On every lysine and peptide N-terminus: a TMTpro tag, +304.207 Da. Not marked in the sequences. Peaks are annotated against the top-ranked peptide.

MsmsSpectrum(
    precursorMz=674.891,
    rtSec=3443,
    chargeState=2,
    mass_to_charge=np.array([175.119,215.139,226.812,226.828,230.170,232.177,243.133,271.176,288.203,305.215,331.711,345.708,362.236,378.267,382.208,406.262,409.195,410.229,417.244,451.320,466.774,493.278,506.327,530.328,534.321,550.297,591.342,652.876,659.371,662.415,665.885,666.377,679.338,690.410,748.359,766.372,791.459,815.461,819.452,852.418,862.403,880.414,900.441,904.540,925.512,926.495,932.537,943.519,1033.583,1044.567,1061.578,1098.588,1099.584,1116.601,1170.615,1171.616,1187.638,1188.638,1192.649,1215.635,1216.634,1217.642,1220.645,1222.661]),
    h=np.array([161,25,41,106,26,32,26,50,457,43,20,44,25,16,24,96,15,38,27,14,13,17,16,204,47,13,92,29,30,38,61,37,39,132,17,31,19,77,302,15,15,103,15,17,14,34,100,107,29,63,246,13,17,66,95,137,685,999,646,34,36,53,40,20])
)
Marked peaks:
- y1 +R, 175.119
- y2 +I, 288.203
- y3 +E, 417.244
- y4 +L, 530.328
- y5 +E, 659.371
- y7 +GV, 815.461
- y8 +Q, 943.519
- b1 +T, 406.262
- b2 +Q, 534.321
- b3 +G, 591.342
- b4 +V, 690.410
- b5 +E, 819.452
- b6 +L, 932.537
- b7 +E, 1061.578
- y2-NH3, 271.176
- y8-H2O, 925.512
- y8-NH3, 926.495
- a1, 378.267
- a2, 506.327
- a4, 662.415
- a5, 791.459
- a6, 904.540
- a7, 1033.583
- p-H2O²⁺, 665.885
- p-NH3²⁺, 666.377
- intact tag, 305.215
Peptide: TQGVELEIR, probability 99%
Chemical formula: C52[13C]7H102N14[15N]2O19; Theoretical neutral mass: 1347.7683 Da; Matched intensity: 40%; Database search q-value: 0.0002; Residues whose order the peaks leave open: none

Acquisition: The peptides result from digestion with trypsin. MS/MS acquired on Orbitrap Fusion Lumos.